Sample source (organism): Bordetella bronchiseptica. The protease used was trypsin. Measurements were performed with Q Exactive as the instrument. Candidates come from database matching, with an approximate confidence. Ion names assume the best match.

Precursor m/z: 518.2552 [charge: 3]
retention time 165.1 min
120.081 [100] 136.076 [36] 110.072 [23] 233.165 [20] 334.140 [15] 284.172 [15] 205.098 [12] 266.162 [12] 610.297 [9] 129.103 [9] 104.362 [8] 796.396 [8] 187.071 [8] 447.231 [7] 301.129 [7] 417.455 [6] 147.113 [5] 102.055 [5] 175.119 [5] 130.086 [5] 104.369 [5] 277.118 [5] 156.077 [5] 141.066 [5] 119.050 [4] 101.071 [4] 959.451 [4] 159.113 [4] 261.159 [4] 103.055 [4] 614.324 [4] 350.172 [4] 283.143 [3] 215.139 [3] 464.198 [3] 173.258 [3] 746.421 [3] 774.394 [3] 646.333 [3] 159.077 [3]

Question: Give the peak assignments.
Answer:
| m/z | ion |
|---|---|
| 102.055 | imm. E |
| 110.072 | imm. H |
| 120.081 | imm. F |
| 129.103 | y1-H2O |
| 130.086 | y1-NH3 |
| 136.076 | imm. Y |
| 147.113 | y1 |
| 159.077 | int. GE-CO |
| 187.071 | int. GE |
| 205.098 | int. FG |
| 233.165 | a2 |
| 261.159 | b2 |
| 266.162 | y2-H2O |
| 277.118 | int. EF |
| 284.172 | y2 |
| 301.129 | int. YH |
| 334.140 | int. FGE |
| 350.172 | int. YSV |
| 610.297 | y4 |
| 796.396 | y6 |
| 959.451 | y7 |

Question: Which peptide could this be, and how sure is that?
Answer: IFGEFYSVYYHK
Chance of being right: 99%
Close rivals: none in contention

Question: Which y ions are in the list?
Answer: y1, y2, y4, y6 and y7.

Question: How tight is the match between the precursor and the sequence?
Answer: The computed m/z is 518.2539; the error is therefore +2.5 ppm.

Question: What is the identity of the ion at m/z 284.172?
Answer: For m/z 284.172, the assignment is y2: the last 2 residues (HK), charge 1+.